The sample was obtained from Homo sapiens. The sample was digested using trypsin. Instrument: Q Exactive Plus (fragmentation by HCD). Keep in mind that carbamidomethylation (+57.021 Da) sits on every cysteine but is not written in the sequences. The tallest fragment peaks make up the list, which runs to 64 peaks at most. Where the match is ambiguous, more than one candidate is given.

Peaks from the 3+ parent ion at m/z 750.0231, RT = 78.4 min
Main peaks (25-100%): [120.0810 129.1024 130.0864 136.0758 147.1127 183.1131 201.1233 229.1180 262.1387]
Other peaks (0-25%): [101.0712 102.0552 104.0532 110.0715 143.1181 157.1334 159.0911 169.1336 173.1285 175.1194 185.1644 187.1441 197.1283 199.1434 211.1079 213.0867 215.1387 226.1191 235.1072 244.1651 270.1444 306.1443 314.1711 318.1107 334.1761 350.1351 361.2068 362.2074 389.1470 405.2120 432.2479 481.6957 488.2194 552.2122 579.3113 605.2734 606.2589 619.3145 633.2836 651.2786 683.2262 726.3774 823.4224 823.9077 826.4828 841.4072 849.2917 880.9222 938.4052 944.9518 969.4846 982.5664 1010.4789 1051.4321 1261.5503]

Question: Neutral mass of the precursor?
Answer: The value is 2247.047 Da, the product of (m/z − 1.00728) and 3.

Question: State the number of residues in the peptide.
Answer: The peptide is 18 residues long.

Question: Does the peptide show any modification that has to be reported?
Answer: No reportable modification.

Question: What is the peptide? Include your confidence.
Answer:
  EVMQDYRDELKDFFAVDK (confidence 99%)

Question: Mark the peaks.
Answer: 101.0712 [imm. Q]; 102.0552 [a1]; 104.0532 [imm. M]; 120.0810 [imm. F]; 129.1024 [y1-H2O]; 130.0864 [y1-NH3]; 136.0758 [imm. Y]; 147.1127 [y1]; 201.1233 [a2]; 211.1079 [b2-H2O]; 229.1180 [b2]; 262.1387 [y2]; 361.2068 [y3]; 432.2479 [y4]; 488.2194 [b4]; 579.3113 [y5]; 726.3774 [y6]; 823.4224 [y13 2+]; 841.4072 [y7]; 880.9222 [y14 2+]; 944.9518 [y15 2+]; 969.4846 [y8]; 1010.4789 [y16 2+]; 1261.5503 [b10-H2O]